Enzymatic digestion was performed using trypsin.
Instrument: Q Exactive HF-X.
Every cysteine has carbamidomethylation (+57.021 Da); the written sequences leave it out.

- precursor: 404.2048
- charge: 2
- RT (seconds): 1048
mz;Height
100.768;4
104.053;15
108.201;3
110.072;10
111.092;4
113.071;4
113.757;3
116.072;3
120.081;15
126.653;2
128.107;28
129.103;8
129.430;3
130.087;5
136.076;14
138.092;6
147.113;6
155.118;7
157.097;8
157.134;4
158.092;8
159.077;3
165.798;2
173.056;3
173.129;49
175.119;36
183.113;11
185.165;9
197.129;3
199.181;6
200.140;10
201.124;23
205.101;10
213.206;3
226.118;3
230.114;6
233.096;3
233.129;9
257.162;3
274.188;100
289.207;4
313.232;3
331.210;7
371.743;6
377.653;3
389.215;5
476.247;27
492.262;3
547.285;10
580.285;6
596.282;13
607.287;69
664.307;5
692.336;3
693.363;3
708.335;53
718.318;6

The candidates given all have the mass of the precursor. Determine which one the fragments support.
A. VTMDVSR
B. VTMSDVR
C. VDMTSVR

VTMSDVR, labeled B. Compare the matched b and y ions: 5 for A, 7 for B and 3 for C.

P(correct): 99%
Peak assignments: 104.053 = Imm-M, 158.092 = y1-NH3, 173.129 = a2, 175.119 = y1, 183.113 = b2-H2O, 201.124 = b2, 205.101 = internal TM-CO, 230.114 = y4-NH3++, 233.096 = internal TM, 257.162 = y2-NH3, 274.188 = y2, 389.215 = y3, 476.247 = y4, 607.287 = y5, 708.335 = y6